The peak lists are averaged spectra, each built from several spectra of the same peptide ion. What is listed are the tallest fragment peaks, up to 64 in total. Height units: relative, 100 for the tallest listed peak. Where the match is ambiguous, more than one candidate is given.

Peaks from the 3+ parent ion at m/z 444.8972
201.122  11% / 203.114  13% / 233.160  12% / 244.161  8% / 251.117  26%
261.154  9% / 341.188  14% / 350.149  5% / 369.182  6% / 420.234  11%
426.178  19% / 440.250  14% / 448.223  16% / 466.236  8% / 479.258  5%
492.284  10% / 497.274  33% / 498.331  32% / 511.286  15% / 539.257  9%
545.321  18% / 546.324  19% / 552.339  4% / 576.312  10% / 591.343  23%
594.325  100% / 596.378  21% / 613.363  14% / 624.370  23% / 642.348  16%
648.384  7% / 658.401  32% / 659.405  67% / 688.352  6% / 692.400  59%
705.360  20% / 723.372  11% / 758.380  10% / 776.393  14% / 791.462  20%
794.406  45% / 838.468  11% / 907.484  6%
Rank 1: FMFIAEPGVGHK
Assignment confidence: almost certain, 99%
Lower-ranked matches: none found
Modifications: none
Elemental formula: C63H93N15O15S
Calculated monoisotopic mass: 1331.6696 Da
Ion assignments:
201.122  11% unassigned / 203.114  13% unassigned / 233.160  12% unassigned / 244.161  8% unassigned / 251.117  26% a(2)
261.154  9% unassigned / 341.188  14% y(3) / 350.149  5% unassigned / 369.182  6% unassigned / 420.234  11% unassigned
426.178  19% b(3) / 440.250  14% y(4) / 448.223  16% int PGVGH / 466.236  8% unassigned / 479.258  5% unassigned
492.284  10% unassigned / 497.274  33% y(5) / 498.331  32% unassigned / 511.286  15% unassigned / 539.257  9% b(4)
545.321  18% unassigned / 546.324  19% unassigned / 552.339  4% unassigned / 576.312  10% unassigned / 591.343  23% unassigned
594.325  100% y(6) / 596.378  21% unassigned / 613.363  14% unassigned / 624.370  23% unassigned / 642.348  16% unassigned
648.384  7% unassigned / 658.401  32% unassigned / 659.405  67% unassigned / 688.352  6% unassigned / 692.400  59% unassigned
705.360  20% y(7)-H2O / 723.372  11% y(7) / 758.380  10% unassigned / 776.393  14% y(8)-H2O / 791.462  20% unassigned
794.406  45% y(8) / 838.468  11% unassigned / 907.484  6% y(9)

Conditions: The sample is from Zea mays. Fragmentation = CID.